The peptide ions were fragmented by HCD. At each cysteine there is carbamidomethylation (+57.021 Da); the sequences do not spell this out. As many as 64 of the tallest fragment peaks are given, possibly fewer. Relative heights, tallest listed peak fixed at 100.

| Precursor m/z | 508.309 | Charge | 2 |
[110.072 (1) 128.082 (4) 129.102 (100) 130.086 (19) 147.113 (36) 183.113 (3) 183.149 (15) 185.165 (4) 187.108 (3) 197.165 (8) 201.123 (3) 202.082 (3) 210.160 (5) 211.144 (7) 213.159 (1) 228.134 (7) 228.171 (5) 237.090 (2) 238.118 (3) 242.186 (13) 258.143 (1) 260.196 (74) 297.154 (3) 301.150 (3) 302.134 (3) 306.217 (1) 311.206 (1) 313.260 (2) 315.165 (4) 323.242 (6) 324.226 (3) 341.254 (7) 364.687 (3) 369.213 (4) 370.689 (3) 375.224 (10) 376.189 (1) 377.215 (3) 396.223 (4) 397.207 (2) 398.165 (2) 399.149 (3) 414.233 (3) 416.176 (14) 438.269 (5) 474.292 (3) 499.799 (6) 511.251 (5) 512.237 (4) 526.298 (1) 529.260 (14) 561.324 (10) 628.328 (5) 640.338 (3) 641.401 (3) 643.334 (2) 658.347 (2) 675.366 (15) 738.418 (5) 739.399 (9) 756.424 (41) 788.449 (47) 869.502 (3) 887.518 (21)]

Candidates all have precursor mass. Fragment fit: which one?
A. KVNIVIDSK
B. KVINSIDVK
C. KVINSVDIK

The answer is KVINSVDIK, option C.

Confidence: very strong
Explained peaks:
ion	m/z
y(1)-18	129.102
y(1)-17	130.086
y(1)	147.113
VI-28 internal	185.165
SV internal	187.108
NS internal	202.082
b(2)-18	210.160
b(2)-17	211.144
VI internal	213.159
IN internal	228.134
b(2)	228.171
y(2)-18	242.186
y(2)	260.196
INS-18 internal	297.154
NSV internal	301.150
SVD internal	302.134
a(3)	313.260
INS internal	315.165
b(3)-18	323.242
b(3)-17	324.226
b(3)	341.254
y(3)	375.224
VINS internal	414.233
NSVD internal	416.176
b(4)-17	438.269
y(4)	474.292
precursor-17^2	499.799
y(5)	561.324
b(6)	641.401
y(6)	675.366
b(7)-18	738.418
b(7)-17	739.399
b(7)	756.424
y(7)	788.449
b(8)	869.502
y(8)	887.518